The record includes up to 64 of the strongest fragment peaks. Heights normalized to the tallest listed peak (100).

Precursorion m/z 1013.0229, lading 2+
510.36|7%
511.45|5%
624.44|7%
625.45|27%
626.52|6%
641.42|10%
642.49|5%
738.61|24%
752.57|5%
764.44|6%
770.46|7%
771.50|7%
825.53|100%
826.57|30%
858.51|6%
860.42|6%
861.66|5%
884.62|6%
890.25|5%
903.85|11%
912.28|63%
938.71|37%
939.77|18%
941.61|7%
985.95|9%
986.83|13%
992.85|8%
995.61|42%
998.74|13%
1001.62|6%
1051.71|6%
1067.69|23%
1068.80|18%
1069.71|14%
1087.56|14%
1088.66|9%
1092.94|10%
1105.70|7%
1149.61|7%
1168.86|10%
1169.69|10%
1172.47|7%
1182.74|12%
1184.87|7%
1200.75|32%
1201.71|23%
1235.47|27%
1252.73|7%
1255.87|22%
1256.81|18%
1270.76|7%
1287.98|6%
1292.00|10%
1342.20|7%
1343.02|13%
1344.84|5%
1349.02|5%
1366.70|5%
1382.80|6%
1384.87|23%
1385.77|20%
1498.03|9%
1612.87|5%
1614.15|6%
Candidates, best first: {"DSPLDIESTEISINNLVR[+10.0083]": 0.99}
Mods: a heavy SILAC label on R18 | Formula: C79[13C]6H143N19[15N]4O33 | Calculated mass: 2024.0301 Da | Mass error: +0.5 ppm | Matched intensity: 65% | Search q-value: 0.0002 | Precursor neutral mass: 2024.031 Da
Annotation: 825.53 is y7, 912.28 is y16²⁺, 938.71 is y8, 1200.75 is b11, 826.57 is y7 13C, 625.45 is y5, 738.61 is y6, 1201.71 is b11 13C, 1067.69 is y9, 1384.87 is y12, 1255.87 is y11, 1385.77 is y12 13C, 1256.81 is y11 13C, 1068.80 is y9 13C, 939.77 is y8 13C, 1087.56 is b10, 1182.74 is b11-H2O, 641.42 is b6, 1168.86 is y10, 1498.03 is y13, 1088.66 is b10 13C, 510.36 is b5-H2O, 624.44 is b6-NH3, 770.46 is b7, 626.52 is y5 13C, 1382.80 is b13-H2O, 752.57 is b7-H2O, 511.45 is y4, 1612.87 is y14, 642.49 is b6 13C

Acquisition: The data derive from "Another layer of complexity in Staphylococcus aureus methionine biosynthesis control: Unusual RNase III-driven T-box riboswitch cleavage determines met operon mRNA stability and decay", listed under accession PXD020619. Sample: Staphylococcus aureus subsp. aureus str. Newman. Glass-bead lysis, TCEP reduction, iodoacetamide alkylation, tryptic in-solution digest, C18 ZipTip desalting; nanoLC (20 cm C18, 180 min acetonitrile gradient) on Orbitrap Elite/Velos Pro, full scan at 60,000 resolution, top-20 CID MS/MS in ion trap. Recorded for this sample: strain: Newman; material: cells; medium: chemically defined medium without methionine; treatment: methionine addition after methionine deprivation; dose: 10 mM methionine. The proteins were cleaved with trypsin. Expect fragment mass errors of up to 0.5 m/z.